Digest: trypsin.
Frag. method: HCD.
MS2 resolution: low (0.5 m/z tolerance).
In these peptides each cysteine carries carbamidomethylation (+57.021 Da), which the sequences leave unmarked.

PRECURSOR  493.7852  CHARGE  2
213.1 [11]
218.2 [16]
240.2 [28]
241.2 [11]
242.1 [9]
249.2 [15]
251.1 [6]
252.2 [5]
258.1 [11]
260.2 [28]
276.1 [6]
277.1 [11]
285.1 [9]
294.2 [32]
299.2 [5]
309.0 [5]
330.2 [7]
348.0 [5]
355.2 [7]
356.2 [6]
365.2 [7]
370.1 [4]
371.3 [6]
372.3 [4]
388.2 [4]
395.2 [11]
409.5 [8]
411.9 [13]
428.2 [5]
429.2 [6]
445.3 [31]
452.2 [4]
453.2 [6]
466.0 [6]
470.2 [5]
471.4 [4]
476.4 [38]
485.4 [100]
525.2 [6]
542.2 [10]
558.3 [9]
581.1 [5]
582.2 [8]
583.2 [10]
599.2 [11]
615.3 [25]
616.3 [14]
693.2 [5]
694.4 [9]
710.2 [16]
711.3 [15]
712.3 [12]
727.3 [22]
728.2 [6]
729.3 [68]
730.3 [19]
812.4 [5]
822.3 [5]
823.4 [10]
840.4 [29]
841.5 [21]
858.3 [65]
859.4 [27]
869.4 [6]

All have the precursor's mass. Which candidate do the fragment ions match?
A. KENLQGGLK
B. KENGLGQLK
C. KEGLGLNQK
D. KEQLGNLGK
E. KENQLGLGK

B

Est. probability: 99%
Assignments: 258.1: b2 | 260.2: y2 | 355.2: b3-17 | 365.2: y7(2+) | 370.1: y3-18 | 388.2: y3 | 428.2: y4-17 | 429.2: b4 | 445.3: y4 | 525.2: b5-17 | 542.2: b5 | 558.3: y5 | 581.1: b6-18 | 582.2: b6-17 | 599.2: b6 | 615.3: y6 | 710.2: b7-17 | 727.3: b7 | 728.2: b7 13C | 729.3: y7 | 730.3: y7 13C | 812.4: a8 | 823.4: b8-17 | 840.4: b8 | 858.3: y8 | 859.4: y8 13C